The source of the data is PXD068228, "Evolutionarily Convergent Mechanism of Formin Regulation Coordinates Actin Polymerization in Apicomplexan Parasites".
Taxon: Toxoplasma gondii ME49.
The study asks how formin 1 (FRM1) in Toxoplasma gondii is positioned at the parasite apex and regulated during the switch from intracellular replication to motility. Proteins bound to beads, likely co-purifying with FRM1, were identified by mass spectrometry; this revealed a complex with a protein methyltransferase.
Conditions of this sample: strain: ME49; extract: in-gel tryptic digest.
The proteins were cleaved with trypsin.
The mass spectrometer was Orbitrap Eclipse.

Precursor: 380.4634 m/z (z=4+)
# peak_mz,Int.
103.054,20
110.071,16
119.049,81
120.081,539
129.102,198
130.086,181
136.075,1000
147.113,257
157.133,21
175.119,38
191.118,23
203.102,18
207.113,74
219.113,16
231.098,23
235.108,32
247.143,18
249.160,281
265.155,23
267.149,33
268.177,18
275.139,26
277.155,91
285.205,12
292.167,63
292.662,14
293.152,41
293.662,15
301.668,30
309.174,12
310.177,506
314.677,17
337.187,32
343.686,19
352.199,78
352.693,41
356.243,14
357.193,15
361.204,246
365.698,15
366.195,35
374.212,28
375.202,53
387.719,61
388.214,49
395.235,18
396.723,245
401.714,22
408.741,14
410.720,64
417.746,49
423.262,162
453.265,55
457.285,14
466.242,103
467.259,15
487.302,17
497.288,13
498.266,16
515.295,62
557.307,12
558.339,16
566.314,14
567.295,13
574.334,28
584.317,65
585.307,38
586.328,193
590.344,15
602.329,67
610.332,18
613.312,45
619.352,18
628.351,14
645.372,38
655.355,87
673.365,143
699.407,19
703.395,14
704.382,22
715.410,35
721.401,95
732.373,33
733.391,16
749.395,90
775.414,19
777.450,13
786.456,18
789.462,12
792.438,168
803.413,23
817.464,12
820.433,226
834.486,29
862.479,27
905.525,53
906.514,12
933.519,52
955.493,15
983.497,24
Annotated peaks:
136.075 immonium Y
120.081 immonium F
310.177 y2
249.160 internal LY-CO
147.113 y1
820.433 b7
129.102 y1-H2O
586.328 y4
130.086 y1-NH3
792.438 a7
423.262 y3
721.401 a6
277.155 internal LY
749.395 b6
207.113 internal SF-CO
602.329 b5
584.317 b5-H2O
410.720 b7^2
292.167 y2-H2O
515.295 b4
375.202 b6^2
905.525 a8
933.519 b8
293.152 y2-NH3
585.307 b5-NH3
366.195 b9^3
732.373 b6-NH3
235.108 internal SF
301.668 b5^2
574.334 a5
231.098 internal TE
191.118 internal FA-CO
803.413 b7-NH3
401.714 b7-H2O^2
699.407 y5
203.102 internal TE-CO
268.177 b2-NH3
487.302 a4
498.266 b4-NH3
219.113 internal FA
467.259 b8^2
293.662 y4^2
292.662 b5-H2O^2
567.295 y9^2
497.288 b4-H2O
285.205 b2
Candidate peptides: {"KRTESFALYIYK": 0.99}
PTMs: none
Calculated monoisotopic mass: 1517.8242 Da
Backbone bonds with an ion: 10 of 11